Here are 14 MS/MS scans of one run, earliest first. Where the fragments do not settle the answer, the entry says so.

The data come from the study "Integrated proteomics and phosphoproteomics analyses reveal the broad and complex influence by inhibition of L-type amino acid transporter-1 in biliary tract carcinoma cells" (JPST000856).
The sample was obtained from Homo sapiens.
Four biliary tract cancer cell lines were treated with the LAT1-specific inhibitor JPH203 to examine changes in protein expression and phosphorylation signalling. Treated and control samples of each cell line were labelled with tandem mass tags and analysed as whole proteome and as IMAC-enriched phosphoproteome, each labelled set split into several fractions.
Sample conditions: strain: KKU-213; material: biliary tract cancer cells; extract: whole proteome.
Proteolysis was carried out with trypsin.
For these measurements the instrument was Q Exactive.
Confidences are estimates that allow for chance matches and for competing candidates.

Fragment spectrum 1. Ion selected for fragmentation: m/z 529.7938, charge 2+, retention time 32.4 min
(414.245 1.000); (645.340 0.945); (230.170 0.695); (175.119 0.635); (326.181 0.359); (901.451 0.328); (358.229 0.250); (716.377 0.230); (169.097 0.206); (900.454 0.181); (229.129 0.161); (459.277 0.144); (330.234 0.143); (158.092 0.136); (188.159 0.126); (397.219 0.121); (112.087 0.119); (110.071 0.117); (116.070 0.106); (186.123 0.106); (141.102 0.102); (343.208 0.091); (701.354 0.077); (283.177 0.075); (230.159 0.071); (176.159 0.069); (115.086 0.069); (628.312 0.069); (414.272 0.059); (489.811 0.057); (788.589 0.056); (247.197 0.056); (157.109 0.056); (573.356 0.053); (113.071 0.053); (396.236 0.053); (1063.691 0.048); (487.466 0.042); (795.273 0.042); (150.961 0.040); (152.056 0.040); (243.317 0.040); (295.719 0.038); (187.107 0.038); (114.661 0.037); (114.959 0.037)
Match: [TMT6plex]-QTADAPAR, 0.98
Mods: a TMT 6/10/11-plex tag on the N-terminus; Elemental formula: C41[13C]4H76N13[15N]O15; Protein match: Angiomotin-like protein 2 (AMOTL2, Q9Y2J4); Organism: Homo sapiens
Fragment annotation: [(112.087, "immonium R-NH3"), (141.102, "int AP-CO"), (157.109, "y(1)-H2O"), (158.092, "y(1)-NH3"), (169.097, "int AP"), (175.119, "y(1)"), (229.129, "y(2)-NH3"), (230.170, "tag ion"), (326.181, "y(3)-NH3"), (330.234, "a(1)"), (343.208, "y(3)"), (358.229, "b(1)"), (396.236, "y(4)-H2O"), (397.219, "y(4)-NH3"), (414.245, "y(4)"), (459.277, "b(2)"), (628.312, "b(4)-NH3"), (645.340, "b(4)"), (701.354, "y(7)"), (716.377, "b(5)")]

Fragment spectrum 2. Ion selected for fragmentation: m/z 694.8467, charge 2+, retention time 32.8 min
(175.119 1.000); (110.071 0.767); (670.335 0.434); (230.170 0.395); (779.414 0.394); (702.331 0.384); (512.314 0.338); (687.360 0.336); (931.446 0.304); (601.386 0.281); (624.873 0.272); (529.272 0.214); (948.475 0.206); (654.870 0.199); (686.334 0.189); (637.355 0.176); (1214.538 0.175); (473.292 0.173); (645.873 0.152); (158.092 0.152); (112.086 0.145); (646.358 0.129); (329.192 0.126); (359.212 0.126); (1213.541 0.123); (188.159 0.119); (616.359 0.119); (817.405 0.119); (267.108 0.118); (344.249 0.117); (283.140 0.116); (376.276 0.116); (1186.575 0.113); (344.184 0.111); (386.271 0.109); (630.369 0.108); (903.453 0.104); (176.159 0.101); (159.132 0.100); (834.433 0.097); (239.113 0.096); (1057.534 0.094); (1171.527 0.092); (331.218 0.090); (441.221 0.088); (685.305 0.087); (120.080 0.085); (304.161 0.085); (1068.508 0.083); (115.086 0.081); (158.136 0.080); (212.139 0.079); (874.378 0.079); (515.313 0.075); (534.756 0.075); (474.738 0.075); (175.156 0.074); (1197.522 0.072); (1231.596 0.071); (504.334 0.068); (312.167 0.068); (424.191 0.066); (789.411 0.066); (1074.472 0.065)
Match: [TMT6plex]-ERGDFNHER, 0.99
Mods: a TMT 6/10/11-plex tag on the N-terminus; Elemental formula: C55[13C]4H90N19[15N]O19; Protein match: Sodium/potassium-transporting ATPase subunit beta-1 (ATP1B1, P05026); Organism: Homo sapiens
Fragment annotation: [(110.071, "immonium H"), (112.086, "immonium R-NH3"), (120.080, "immonium F"), (158.092, "y(1)-NH3"), (175.119, "y(1)"), (230.170, "tag ion"), (239.113, "int HE-CO"), (267.108, "int HE"), (304.161, "y(2)"), (331.218, "a(1)"), (344.184, "b(4)^2"), (359.212, "b(1)"), (424.191, "y(3)-NH3"), (441.221, "y(3)"), (474.738, "b(6)^2"), (515.313, "b(2)"), (534.756, "b(7)-NH3^2"), (670.335, "b(4)-NH3"), (685.305, "y(5)-NH3"), (686.334, "precursor-NH3^2"), (687.360, "b(4)"), (702.331, "y(5)"), (817.405, "b(5)-NH3"), (834.433, "b(5)"), (874.378, "y(7)"), (931.446, "b(6)-NH3"), (948.475, "b(6)"), (1068.508, "b(7)-NH3")]

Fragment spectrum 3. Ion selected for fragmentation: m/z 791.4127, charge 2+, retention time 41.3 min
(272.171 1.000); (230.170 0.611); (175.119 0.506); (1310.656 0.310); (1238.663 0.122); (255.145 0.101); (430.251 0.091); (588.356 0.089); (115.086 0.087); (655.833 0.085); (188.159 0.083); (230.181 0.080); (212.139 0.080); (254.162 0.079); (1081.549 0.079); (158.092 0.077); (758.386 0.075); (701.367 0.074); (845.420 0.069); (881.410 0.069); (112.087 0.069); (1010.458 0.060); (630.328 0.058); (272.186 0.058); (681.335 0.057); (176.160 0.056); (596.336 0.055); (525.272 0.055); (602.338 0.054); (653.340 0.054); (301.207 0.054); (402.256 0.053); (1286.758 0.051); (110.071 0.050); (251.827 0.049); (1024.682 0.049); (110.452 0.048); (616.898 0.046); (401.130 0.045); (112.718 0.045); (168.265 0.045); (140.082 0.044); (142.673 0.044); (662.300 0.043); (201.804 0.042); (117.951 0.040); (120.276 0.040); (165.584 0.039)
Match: [TMT6plex]-AEAEAGSPRPDPR, 0.99
Mods: a TMT 6/10/11-plex tag on the N-terminus; Elemental formula: C63[13C]4H109N20[15N]O23; Protein match: Epiplakin (EPPK1, P58107); Organism: Homo sapiens
Fragment annotation: [(112.087, "immonium R-NH3"), (158.092, "y(1)-NH3"), (175.119, "y(1)"), (230.170, "tag ion"), (254.162, "y(2)-H2O"), (255.145, "y(2)-NH3"), (272.171, "y(2)"), (301.207, "b(1)"), (402.256, "a(2)"), (430.251, "b(2)"), (602.338, "a(4)"), (630.328, "b(4)"), (655.833, "b(11)^2"), (701.367, "b(5)"), (758.386, "b(6)"), (845.420, "b(7)"), (1081.549, "y(10)"), (1310.656, "b(11)")]

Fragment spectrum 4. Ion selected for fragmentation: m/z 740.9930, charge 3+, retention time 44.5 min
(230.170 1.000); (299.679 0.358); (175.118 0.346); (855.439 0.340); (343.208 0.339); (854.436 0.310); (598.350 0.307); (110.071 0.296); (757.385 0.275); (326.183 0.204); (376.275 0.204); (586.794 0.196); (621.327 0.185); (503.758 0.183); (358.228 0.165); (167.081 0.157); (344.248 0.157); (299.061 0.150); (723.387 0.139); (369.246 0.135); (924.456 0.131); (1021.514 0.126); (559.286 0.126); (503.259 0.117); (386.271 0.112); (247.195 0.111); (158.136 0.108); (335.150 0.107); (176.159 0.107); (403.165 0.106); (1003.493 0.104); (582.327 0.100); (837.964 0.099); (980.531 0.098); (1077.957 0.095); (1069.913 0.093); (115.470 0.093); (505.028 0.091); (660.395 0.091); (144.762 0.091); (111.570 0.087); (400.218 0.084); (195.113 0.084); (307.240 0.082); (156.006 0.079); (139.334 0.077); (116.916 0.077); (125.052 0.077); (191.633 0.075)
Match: [TMT6plex]-RPDHSGGS[Phospho]PS[Phospho]PPTSEPAR, 0.65; or [TMT6plex]-RPDHS[Phospho]GGSPS[Phospho]PPTSEPAR, 0.20
Protein match: Smad nuclear-interacting protein 1 (SNIP1, Q8TAD8); Organism: Homo sapiens
Fragment annotation (best match): [(110.071, "immonium H"), (175.118, "y(1)"), (230.170, "tag ion"), (299.679, "b(3)^2"), (326.183, "y(3)-NH3"), (343.208, "y(3)"), (386.271, "b(1)"), (503.259, "b(8)-H3PO4^2"), (559.286, "y(5)"), (598.350, "b(3)"), (757.385, "y(7)"), (854.436, "y(8)"), (855.439, "y(8) iso1")]

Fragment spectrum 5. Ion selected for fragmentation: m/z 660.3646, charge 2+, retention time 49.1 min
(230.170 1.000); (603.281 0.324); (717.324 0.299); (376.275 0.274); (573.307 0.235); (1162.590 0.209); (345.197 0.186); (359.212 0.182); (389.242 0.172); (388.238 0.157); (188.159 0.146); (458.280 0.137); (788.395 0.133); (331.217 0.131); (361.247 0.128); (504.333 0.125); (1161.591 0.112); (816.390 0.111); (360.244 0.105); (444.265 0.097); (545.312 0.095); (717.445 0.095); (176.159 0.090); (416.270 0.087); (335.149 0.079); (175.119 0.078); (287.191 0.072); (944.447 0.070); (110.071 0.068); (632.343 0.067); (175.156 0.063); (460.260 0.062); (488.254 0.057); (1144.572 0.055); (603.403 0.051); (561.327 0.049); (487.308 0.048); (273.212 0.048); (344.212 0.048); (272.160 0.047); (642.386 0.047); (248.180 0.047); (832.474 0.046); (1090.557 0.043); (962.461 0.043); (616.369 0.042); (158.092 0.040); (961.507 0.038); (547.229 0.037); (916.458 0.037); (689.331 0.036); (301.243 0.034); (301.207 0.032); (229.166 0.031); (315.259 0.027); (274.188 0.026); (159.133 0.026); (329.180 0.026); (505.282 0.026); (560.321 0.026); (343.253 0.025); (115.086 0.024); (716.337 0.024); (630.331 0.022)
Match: [TMT6plex]-EEDNVQK[TMT6plex], 0.99
Mods: a TMT 6/10/11-plex tag on the N-terminus and a TMT 6/10/11-plex tag on K7; Elemental formula: C50[13C]8H96N12[15N]2O20; Protein match: Protein EFR3 homolog A (EFR3A, Q14156); Organism: Homo sapiens
Fragment annotation: [(230.170, "tag ion"), (331.217, "a(1)"), (359.212, "b(1)"), (376.275, "y(1)"), (460.260, "a(2)"), (487.308, "y(2)-NH3"), (488.254, "b(2)"), (504.333, "y(2)"), (603.281, "b(3)"), (603.403, "y(3)"), (689.331, "a(4)"), (717.324, "b(4)"), (717.445, "y(4)"), (788.395, "a(5)"), (816.390, "b(5)"), (832.474, "y(5)"), (916.458, "a(6)"), (944.447, "b(6)"), (961.507, "y(6)")]

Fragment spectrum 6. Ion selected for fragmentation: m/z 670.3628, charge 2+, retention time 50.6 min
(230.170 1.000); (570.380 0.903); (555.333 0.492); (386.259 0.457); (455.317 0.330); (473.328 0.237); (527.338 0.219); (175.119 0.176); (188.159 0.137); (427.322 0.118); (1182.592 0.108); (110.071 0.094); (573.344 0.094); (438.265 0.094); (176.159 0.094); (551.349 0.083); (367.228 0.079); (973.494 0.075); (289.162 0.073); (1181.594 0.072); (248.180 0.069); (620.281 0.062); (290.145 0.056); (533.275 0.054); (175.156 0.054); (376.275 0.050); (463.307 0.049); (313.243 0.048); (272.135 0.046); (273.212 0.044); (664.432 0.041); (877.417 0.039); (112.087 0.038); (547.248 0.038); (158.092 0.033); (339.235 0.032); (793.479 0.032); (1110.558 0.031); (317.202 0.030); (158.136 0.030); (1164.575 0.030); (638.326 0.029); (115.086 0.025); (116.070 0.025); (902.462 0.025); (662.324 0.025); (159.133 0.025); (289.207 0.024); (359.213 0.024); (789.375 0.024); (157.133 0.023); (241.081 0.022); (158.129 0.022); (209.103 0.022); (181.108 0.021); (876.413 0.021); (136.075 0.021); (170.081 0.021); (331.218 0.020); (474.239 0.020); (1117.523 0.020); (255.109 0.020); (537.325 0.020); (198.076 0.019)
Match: [TMT6plex]-HALLEEENR, 0.90
Mods: a TMT 6/10/11-plex tag on the N-terminus; Elemental formula: C54[13C]4H95N16[15N]O19; Protein match: Plexin-B2 (PLXNB2, O15031); Organism: Homo sapiens
Fragment annotation: [(110.071, "immonium H"), (112.087, "immonium R-NH3"), (158.092, "y(1)-NH3"), (175.119, "y(1)"), (230.170, "tag ion"), (272.135, "y(2)-NH3"), (289.162, "y(2)"), (339.235, "a(1)"), (367.228, "b(1)"), (438.265, "b(2)"), (547.248, "y(4)"), (551.349, "b(3)"), (664.432, "b(4)"), (789.375, "y(6)"), (793.479, "b(5)"), (902.462, "y(7)"), (973.494, "y(8)")]

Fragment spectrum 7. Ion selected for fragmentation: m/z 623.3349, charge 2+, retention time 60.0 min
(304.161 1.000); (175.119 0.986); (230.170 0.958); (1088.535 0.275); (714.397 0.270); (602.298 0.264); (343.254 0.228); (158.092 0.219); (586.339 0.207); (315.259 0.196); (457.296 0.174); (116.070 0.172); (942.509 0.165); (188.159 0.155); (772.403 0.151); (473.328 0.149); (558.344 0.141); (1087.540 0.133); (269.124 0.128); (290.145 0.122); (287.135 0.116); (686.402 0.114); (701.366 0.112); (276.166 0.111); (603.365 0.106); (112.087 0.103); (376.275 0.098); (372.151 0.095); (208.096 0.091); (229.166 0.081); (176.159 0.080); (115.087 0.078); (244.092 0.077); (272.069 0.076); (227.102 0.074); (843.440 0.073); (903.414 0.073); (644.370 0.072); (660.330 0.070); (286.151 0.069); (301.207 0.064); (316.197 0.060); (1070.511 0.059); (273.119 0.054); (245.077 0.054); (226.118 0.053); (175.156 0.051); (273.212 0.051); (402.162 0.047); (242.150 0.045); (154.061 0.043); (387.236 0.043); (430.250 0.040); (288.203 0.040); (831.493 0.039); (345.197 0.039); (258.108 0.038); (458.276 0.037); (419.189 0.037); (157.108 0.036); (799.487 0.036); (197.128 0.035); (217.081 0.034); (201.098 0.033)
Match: [TMT6plex]-INEQIDER, 0.99
Mods: a TMT 6/10/11-plex tag on the N-terminus; Elemental formula: C49[13C]4H89N14[15N]O19; Protein match: Midasin (MDN1, Q9NU22); Organism: Homo sapiens
Fragment annotation: [(112.087, "immonium R-NH3"), (157.108, "y(1)-H2O"), (158.092, "y(1)-NH3"), (175.119, "y(1)"), (217.081, "int DE-CO"), (230.170, "tag ion"), (242.150, "int QI"), (244.092, "int NE"), (245.077, "int DE"), (258.108, "int EQ"), (286.151, "y(2)-H2O"), (287.135, "y(2)-NH3"), (304.161, "y(2)"), (315.259, "a(1)"), (343.254, "b(1)"), (372.151, "int NEQ"), (402.162, "y(3)-NH3"), (419.189, "y(3)"), (457.296, "b(2)"), (558.344, "a(3)"), (586.339, "b(3)"), (660.330, "y(5)"), (686.402, "a(4)"), (714.397, "b(4)"), (903.414, "y(7)"), (942.509, "b(6)")]

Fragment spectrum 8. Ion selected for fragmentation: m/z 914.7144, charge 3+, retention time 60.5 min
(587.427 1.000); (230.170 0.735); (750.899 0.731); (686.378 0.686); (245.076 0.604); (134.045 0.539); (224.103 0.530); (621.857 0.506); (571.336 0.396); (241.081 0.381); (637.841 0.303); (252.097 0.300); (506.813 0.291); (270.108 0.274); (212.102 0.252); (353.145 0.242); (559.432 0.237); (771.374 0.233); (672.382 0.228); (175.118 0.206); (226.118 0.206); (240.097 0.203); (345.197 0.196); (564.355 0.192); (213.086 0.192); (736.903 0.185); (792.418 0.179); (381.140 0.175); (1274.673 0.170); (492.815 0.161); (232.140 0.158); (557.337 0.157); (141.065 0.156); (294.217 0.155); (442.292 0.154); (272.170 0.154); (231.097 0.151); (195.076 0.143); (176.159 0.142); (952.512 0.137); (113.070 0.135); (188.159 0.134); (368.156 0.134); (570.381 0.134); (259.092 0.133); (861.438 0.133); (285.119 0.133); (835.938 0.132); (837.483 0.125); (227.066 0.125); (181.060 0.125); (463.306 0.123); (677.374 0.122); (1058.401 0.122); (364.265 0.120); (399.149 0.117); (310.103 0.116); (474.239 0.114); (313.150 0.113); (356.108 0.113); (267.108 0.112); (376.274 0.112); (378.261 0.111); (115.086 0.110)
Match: [TMT6plex]-K[TMT6plex]PAQEETEET[Phospho]SSQES[Phospho]AEED, 0.65; or [TMT6plex]-K[TMT6plex]PAQEETEET[Phospho]SS[Phospho]QESAEED, 0.15; or [TMT6plex]-K[TMT6plex]PAQEETEETS[Phospho]SQES[Phospho]AEED, 0.10
Protein match: High mobility group protein HMGI-C (HMGA2, P52926); Organism: Homo sapiens
Fragment annotation (best match): [(134.045, "y(1)"), (230.170, "tag ion"), (245.076, "y(2)-H2O"), (294.217, "b(1)^2"), (378.261, "b(3)^2"), (442.292, "b(4)^2"), (506.813, "b(5)^2"), (559.432, "a(1)"), (571.336, "b(6)^2"), (587.427, "b(1)"), (621.857, "b(7)^2"), (677.374, "b(8)-H2O^2"), (686.378, "b(8)^2"), (750.899, "b(9)^2"), (792.418, "b(10)-H3PO4^2"), (835.938, "b(11)-H3PO4^2")]

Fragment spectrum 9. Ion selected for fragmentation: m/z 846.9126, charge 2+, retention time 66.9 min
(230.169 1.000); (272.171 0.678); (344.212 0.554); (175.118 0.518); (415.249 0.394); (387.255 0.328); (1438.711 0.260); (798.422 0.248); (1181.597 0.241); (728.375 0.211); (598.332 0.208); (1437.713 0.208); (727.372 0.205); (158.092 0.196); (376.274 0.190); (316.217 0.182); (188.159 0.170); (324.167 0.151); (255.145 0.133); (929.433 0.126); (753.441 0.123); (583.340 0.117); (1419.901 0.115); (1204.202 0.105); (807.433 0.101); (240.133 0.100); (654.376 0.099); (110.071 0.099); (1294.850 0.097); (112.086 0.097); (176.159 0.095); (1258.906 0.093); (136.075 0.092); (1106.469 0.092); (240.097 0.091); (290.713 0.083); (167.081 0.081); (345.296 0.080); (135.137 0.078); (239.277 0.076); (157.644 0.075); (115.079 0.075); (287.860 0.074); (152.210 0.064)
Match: [TMT6plex]-NAPAAVDEGSIS[Phospho]PR, 0.90; or [TMT6plex]-NAPAAVDEGS[Phospho]ISPR, 0.05
Mods: a TMT 6/10/11-plex tag on the N-terminus and phosphorylation on S12; Elemental formula: C65[13C]4H115N19[15N]O27P; Protein match: DNA excision repair protein ERCC-5 (ERCC5, P28715); Organism: Homo sapiens
Fragment annotation (best match): [(112.086, "immonium R-NH3"), (158.092, "y(1)-NH3"), (175.118, "y(1)"), (230.169, "tag ion"), (240.133, "int APA"), (255.145, "y(2)-NH3"), (272.171, "y(2)"), (316.217, "a(1)"), (344.212, "b(1)"), (387.255, "a(2)"), (415.249, "b(2)"), (583.340, "b(4)"), (598.332, "y(6)-H3PO4"), (654.376, "b(5)"), (727.372, "y(7)-H3PO4"), (753.441, "b(6)")]

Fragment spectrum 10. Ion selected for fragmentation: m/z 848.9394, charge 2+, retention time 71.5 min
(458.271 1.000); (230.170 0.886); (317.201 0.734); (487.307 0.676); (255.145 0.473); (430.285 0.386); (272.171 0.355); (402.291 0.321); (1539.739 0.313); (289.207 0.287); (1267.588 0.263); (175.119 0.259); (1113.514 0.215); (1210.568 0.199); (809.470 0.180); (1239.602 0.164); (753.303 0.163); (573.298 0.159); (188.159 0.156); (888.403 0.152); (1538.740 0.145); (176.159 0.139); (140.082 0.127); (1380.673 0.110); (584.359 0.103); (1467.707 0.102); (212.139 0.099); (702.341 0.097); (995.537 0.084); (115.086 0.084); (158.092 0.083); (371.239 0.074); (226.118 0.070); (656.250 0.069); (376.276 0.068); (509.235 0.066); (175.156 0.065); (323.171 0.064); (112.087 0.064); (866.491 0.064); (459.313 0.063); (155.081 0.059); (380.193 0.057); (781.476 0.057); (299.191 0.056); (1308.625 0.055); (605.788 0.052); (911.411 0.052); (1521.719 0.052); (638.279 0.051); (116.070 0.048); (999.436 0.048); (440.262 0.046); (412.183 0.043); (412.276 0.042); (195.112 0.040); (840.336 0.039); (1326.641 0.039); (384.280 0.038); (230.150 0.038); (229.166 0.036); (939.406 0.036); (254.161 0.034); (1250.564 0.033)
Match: [TMT6plex]-SLGPPQGEEDSVPR, 0.99
Mods: a TMT 6/10/11-plex tag on the N-terminus; Elemental formula: C69[13C]4H118N19[15N]O26; Protein match: DNA-dependent protein kinase catalytic subunit (PRKDC, P78527); Organism: Homo sapiens
Fragment annotation: [(112.087, "immonium R-NH3"), (155.081, "int GP"), (158.092, "y(1)-NH3"), (175.119, "y(1)"), (195.112, "int PP"), (226.118, "int PQ"), (230.170, "tag ion"), (254.161, "y(2)-H2O"), (255.145, "y(2)-NH3"), (272.171, "y(2)"), (289.207, "a(1)"), (317.201, "b(1)"), (323.171, "int PPQ"), (371.239, "y(3)"), (380.193, "int GPPQ"), (402.291, "a(2)"), (412.183, "int PQGE"), (412.276, "b(2)-H2O"), (430.285, "b(2)"), (440.262, "y(4)-H2O"), (458.271, "y(4)"), (459.313, "a(3)"), (487.307, "b(3)"), (509.235, "int PPQGE"), (573.298, "y(5)"), (584.359, "b(4)"), (605.788, "y(11)^2"), (638.279, "int PPQGEE"), (656.250, "int PQGEED"), (702.341, "y(6)"), (781.476, "a(6)"), (809.470, "b(6)"), (866.491, "b(7)"), (888.403, "y(8)"), (995.537, "b(8)"), (999.436, "y(9)-NH3"), (1113.514, "y(10)"), (1210.568, "y(11)"), (1239.602, "b(10)"), (1250.564, "y(12)-NH3"), (1267.588, "y(12)"), (1308.625, "b(11)-H2O"), (1326.641, "b(11)"), (1380.673, "y(13)")]

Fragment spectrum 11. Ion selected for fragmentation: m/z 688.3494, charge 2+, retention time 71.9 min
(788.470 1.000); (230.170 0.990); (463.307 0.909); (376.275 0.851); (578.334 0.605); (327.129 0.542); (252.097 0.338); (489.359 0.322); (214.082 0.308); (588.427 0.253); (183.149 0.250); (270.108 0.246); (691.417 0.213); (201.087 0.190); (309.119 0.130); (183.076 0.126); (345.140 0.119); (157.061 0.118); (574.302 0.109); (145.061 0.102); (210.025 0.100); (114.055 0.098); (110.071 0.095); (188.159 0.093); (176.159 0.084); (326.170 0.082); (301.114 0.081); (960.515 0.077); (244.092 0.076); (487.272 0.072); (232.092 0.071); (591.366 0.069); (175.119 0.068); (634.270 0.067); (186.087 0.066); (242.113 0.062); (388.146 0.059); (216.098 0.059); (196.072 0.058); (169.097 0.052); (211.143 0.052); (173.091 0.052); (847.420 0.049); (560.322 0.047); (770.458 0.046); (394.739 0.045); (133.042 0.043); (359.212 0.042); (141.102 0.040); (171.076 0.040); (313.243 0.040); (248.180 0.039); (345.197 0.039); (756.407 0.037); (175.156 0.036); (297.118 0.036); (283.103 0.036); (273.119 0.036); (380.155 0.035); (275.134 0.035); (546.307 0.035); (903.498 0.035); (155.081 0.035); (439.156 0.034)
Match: [Acetyl]-ASSGAGDPLDSK[TMT6plex], 0.99
Mods: acetylation on the N-terminus and a TMT 6/10/11-plex tag on K12; Elemental formula: C54[13C]4H95N14[15N]O23; Protein match: Cytochrome c oxidase assembly factor 3 homolog, mitochondrial (COA3, Q9Y2R0); Organism: Homo sapiens
Fragment annotation: [(114.055, "b(1)"), (145.061, "int SG"), (173.091, "a(2)"), (183.076, "b(2)-H2O"), (183.149, "int PL-CO"), (186.087, "int GAG"), (201.087, "b(2)"), (211.143, "int PL"), (214.082, "int SSG-H2O"), (216.098, "int SGA"), (230.170, "tag ion"), (232.092, "int SSG"), (244.092, "int AGD"), (270.108, "b(3)-H2O"), (273.119, "int SGAG"), (301.114, "int GAGD"), (326.170, "int DPL"), (327.129, "b(4)-H2O"), (345.140, "b(4)"), (376.275, "y(1)"), (463.307, "y(2)"), (560.322, "y(3)-H2O"), (578.334, "y(3)"), (691.417, "y(4)"), (770.458, "y(5)-H2O"), (788.470, "y(5)"), (903.498, "y(6)"), (960.515, "y(7)")]

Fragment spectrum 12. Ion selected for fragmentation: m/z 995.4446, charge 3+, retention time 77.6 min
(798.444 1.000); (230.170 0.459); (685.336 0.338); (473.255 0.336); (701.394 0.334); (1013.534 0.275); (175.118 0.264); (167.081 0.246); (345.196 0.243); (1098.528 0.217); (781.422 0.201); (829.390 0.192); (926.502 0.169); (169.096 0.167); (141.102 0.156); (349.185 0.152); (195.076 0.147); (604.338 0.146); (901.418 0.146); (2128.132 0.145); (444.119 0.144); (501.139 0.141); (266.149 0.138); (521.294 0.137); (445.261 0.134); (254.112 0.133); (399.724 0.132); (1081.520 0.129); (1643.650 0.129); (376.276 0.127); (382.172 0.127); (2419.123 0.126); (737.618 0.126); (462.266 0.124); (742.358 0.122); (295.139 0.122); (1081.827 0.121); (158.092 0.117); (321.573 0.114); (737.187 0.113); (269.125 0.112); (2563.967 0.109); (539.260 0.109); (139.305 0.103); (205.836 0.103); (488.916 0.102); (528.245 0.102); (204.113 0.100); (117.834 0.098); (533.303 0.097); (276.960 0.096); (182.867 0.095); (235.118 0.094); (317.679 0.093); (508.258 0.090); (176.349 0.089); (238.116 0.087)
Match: [TMT6plex]-DQPDGSSLS[Phospho]PAQS[Phospho]PSQSQPPAASSLR, 0.50; or [TMT6plex]-DQPDGSS[Phospho]LSPAQS[Phospho]PSQSQPPAASSLR, 0.20; or [TMT6plex]-DQPDGSSLS[Phospho]PAQSPS[Phospho]QSQPPAASSLR, 0.15; or [TMT6plex]-DQPDGSS[Phospho]LSPAQSPS[Phospho]QSQPPAASSLR, 0.05
Protein match: Myosin phosphatase Rho-interacting protein (MPRIP, Q6WCQ1); Organism: Homo sapiens
Fragment annotation (best match): [(141.102, "int PA-CO"), (158.092, "y(1)-NH3"), (169.096, "int PA"), (175.118, "y(1)"), (230.170, "tag ion"), (266.149, "int PPA"), (345.196, "b(1)"), (399.724, "y(8)^2"), (445.261, "a(2)"), (462.266, "y(4)"), (473.255, "b(2)"), (533.303, "y(5)"), (604.338, "y(6)"), (685.336, "b(4)"), (701.394, "y(7)"), (742.358, "b(5)"), (781.422, "y(8)-NH3"), (798.444, "y(8)"), (829.390, "b(6)"), (926.502, "y(9)"), (1013.534, "y(10)"), (1098.528, "b(9)-H3PO4")]

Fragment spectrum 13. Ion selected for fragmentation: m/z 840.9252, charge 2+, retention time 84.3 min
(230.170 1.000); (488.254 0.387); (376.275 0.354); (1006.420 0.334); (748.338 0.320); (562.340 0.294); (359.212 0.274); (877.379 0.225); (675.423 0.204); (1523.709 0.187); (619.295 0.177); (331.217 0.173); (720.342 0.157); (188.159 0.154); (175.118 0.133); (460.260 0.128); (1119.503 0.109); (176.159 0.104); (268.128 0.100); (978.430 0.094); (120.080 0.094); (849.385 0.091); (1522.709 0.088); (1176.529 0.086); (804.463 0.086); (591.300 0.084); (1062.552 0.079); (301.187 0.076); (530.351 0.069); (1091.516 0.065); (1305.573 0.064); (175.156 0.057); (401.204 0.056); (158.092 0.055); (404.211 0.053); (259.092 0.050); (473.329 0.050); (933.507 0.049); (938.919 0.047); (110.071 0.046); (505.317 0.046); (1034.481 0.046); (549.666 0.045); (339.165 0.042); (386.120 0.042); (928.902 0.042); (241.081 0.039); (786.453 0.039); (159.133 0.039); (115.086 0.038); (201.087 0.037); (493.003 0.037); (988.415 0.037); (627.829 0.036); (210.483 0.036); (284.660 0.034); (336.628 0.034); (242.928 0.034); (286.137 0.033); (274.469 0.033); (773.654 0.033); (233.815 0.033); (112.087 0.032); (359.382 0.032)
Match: [TMT6plex]-EEMEEELGEK[TMT6plex], 0.99
Mods: a TMT 6/10/11-plex tag on the N-terminus and a TMT 6/10/11-plex tag on K10; Elemental formula: C65[13C]8H119N13[15N]2O27S; Protein match: Cingulin (CGN, Q9P2M7); Organism: Homo sapiens
Fragment annotation: [(230.170, "tag ion"), (241.081, "int EE-H2O"), (259.092, "int EE"), (331.217, "a(1)"), (359.212, "b(1)"), (376.275, "y(1)"), (460.260, "a(2)"), (488.254, "b(2)"), (505.317, "y(2)"), (562.340, "y(3)"), (591.300, "a(3)"), (619.295, "b(3)"), (675.423, "y(4)"), (720.342, "a(4)"), (748.338, "b(4)"), (786.453, "y(5)-H2O"), (804.463, "y(5)"), (849.385, "a(5)"), (877.379, "b(5)"), (933.507, "y(6)"), (978.430, "a(6)"), (988.415, "b(6)-H2O"), (1006.420, "b(6)"), (1062.552, "y(7)"), (1091.516, "a(7)"), (1119.503, "b(7)"), (1176.529, "b(8)"), (1305.573, "b(9)")]

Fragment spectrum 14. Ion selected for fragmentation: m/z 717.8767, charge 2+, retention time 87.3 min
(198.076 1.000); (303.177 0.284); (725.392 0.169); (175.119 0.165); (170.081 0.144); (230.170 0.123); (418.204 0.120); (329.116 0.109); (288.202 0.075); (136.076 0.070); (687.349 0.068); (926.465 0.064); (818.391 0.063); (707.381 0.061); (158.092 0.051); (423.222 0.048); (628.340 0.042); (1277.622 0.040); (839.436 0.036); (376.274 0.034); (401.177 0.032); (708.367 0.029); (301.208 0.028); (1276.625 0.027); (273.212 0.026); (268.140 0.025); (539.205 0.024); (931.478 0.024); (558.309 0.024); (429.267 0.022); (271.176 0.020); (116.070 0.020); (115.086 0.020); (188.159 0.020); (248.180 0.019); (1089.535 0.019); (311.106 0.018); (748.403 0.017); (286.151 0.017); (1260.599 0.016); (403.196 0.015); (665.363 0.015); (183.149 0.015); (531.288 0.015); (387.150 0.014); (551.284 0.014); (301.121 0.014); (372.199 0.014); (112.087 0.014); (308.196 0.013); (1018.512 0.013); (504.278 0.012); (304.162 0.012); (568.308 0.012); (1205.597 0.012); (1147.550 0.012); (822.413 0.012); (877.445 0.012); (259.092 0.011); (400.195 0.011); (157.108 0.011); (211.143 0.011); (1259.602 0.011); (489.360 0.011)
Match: [TMT6plex]-AQEEMISELR, 0.99
Mods: a TMT 6/10/11-plex tag on the N-terminus; Elemental formula: C57[13C]4H104N15[15N]O21S; Protein match: Citron Rho-interacting kinase (CIT, O14578); Organism: Homo sapiens
Fragment annotation: [(112.087, "immonium R-NH3"), (157.108, "y(1)-H2O"), (158.092, "y(1)-NH3"), (175.119, "y(1)"), (230.170, "tag ion"), (271.176, "y(2)-NH3"), (273.212, "a(1)"), (288.202, "y(2)"), (301.208, "b(1)"), (429.267, "b(2)"), (504.278, "y(4)"), (558.309, "b(3)"), (687.349, "b(4)"), (748.403, "y(6)"), (818.391, "b(5)"), (877.445, "y(7)"), (931.478, "b(6)"), (1018.512, "b(7)"), (1147.550, "b(8)")]